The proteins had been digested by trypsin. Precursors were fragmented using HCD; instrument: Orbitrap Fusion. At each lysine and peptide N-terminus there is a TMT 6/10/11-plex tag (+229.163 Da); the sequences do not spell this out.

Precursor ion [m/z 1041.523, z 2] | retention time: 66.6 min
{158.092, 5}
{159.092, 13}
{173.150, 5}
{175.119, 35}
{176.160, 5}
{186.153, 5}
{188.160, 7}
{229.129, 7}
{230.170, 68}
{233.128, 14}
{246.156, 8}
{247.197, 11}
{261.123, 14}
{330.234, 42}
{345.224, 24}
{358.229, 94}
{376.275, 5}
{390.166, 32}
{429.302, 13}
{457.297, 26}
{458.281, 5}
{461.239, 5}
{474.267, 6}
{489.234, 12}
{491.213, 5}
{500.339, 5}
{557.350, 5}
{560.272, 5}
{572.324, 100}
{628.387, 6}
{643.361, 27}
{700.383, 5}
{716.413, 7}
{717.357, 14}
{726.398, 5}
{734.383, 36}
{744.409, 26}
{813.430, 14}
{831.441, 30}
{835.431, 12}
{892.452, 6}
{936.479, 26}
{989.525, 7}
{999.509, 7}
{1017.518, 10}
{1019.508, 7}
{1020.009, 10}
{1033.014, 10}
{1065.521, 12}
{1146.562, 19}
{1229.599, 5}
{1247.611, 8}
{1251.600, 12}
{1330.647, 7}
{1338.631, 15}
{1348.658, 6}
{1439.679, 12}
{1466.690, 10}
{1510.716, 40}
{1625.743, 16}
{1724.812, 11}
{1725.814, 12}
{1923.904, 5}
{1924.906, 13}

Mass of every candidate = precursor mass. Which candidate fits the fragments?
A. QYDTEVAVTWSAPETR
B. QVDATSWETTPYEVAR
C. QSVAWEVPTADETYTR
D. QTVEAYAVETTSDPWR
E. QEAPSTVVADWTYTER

Candidate B.

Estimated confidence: high, 99%
Explained peaks:
158.092  y1-NH3
159.092  Imm-W
175.119  y1
229.129  y2-NH3
230.170  cleaved tag
233.128  internal PY-CO
246.156  y2
261.123  internal PY
330.234  a1
345.224  y3
358.229  b1
390.166  internal PYE
429.302  a2
457.297  b2
474.267  y4
489.234  internal PYEV
491.213  internal TPYE
560.272  internal PYEVA
572.324  b3
643.361  b4
716.413  a5
717.357  y6-NH3
726.398  b5-H2O
734.383  y6
744.409  b5
813.430  b6-H2O
831.441  b6
835.431  y7
936.479  y8
989.525  a7
999.509  b7-H2O
1017.518  b7
1033.014  p-NH3++
1065.521  y9
1146.562  b8
1229.599  b9-H2O
1247.611  b9
1251.600  y10
1330.647  b10-H2O
1338.631  y11
1348.658  b10
1439.679  y12
1510.716  y13
1625.743  y14
1724.812  y15
1725.814  y15 isotope